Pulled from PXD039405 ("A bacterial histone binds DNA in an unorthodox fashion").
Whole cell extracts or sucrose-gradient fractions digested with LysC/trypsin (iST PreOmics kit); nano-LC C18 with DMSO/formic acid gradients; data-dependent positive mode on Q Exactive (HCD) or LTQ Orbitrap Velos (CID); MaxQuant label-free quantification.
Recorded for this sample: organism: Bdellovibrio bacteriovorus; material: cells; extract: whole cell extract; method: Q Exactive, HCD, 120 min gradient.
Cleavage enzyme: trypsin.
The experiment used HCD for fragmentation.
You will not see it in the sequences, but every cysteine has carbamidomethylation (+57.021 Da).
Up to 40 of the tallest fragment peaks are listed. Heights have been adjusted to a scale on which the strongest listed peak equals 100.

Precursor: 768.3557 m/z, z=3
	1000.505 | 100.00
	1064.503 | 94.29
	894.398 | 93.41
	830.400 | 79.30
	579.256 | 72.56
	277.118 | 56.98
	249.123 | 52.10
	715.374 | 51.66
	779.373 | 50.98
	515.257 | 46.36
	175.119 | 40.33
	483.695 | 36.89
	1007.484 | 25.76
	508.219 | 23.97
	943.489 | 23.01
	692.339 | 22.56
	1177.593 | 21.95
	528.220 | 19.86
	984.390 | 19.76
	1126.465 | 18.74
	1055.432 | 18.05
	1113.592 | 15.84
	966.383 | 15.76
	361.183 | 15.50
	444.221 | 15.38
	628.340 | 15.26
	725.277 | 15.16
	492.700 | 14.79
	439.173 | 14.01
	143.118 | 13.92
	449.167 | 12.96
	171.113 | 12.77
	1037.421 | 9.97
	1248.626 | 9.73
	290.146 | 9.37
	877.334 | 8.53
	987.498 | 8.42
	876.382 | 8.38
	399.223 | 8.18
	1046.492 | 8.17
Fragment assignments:
mz,ion
175.119,y1 +R
290.146,y2 +D
361.183,y3 +A
508.219,y4 +M[Oxidation]
579.256,y5 +A
692.339,y6 +I
779.373,y7 +S
894.398,y8 +D
1007.484,y9 +I
1064.503,y10 +G
1177.593,y11 +L
1248.626,y12 +A
277.118,b2 +FE
725.277,b6
984.390,b9 +STA
1055.432,b10 +A
1126.465,b11 +A
444.221,y4-CH4SO
515.257,y5-CH4SO
628.340,y6-CH4SO
715.374,y7-CH4SO
830.400,y8-CH4SO
876.382,y8-H2O
943.489,y9-CH4SO
1000.505,y10-CH4SO
1046.492,y10-H2O
1113.592,y11-CH4SO
966.383,b9-H2O
1037.421,b10-H2O
249.123,a2
143.118,int LG-CO
171.113,int LG
399.223,int LGID
449.167,int FDAD
Candidate: FEFDADSTAAALGIDSIAM[Oxidation]ADR 99%
Calculated mass: 2302.0423 Da; Error: +1.3 ppm; Share of listed intensity explained: 91%; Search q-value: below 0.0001; From protein: Flagellin (fliC1, Q5W1M9); Position in protein: 161-182